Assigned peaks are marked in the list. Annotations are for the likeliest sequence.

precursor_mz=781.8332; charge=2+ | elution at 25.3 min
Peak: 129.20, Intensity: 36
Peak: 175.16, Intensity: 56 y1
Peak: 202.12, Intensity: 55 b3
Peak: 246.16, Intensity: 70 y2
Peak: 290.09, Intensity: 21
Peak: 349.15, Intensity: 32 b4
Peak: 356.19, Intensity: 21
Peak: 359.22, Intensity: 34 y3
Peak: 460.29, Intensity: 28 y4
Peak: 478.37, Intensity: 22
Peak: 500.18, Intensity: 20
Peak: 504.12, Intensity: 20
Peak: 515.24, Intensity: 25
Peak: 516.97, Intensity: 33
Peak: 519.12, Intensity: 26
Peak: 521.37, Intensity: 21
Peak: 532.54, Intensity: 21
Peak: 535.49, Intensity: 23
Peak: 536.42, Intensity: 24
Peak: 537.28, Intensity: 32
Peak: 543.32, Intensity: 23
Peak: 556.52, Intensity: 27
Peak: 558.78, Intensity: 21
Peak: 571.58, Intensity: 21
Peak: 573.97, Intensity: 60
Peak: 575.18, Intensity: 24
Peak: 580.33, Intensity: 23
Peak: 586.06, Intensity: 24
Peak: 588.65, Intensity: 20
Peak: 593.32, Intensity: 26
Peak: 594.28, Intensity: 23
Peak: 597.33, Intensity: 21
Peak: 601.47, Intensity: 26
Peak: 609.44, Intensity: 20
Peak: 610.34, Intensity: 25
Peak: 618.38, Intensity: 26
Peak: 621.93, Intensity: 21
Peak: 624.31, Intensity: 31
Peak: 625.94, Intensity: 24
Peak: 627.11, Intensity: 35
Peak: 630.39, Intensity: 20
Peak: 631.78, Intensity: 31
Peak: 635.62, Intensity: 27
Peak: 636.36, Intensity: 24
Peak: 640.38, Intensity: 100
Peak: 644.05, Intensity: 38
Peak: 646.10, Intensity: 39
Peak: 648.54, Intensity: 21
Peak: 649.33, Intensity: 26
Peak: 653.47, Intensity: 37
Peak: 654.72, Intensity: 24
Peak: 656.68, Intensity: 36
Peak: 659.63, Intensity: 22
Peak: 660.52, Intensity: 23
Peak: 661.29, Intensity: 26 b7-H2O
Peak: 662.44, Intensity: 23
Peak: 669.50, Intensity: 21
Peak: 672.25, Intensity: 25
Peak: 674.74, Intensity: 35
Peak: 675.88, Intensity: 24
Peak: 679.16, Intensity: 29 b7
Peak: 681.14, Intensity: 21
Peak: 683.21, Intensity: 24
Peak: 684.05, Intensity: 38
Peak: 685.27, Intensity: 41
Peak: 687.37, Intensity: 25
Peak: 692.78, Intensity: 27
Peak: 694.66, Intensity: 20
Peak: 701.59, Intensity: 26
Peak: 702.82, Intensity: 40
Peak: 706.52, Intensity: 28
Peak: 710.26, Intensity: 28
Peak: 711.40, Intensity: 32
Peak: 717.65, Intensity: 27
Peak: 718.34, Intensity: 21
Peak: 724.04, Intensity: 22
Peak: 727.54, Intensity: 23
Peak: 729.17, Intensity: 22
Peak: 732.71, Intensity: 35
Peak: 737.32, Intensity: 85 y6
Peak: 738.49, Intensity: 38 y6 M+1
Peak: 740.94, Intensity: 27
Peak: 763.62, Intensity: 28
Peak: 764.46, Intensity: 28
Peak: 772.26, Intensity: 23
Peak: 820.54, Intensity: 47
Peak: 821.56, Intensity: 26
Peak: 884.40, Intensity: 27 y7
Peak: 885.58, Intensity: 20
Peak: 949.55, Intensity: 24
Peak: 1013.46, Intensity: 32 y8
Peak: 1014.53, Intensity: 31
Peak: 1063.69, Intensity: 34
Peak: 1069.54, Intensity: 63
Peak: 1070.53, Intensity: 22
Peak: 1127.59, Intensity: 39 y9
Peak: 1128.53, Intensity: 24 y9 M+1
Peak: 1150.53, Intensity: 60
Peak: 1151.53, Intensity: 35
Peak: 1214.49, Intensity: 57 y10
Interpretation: SGGM(+15.99)SNEM(+15.99)YNTIAR
How sure: 99%
Close rivals: n/a
Modifications: oxidation on M4 and oxidation on M8
Theoretical neutral mass: 1561.6501 Da
Backbone bonds with an ion: 10 of 13
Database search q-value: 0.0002
Order taken from the database: S1-G3, Y9-N10

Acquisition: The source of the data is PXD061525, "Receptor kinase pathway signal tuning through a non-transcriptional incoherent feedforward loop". Sample species: Arabidopsis thaliana. Protein digestion was performed with trypsin. The experiment used Orbitrap Fusion as its mass spectrometer. MS2 resolution: low (0.5 m/z tolerance).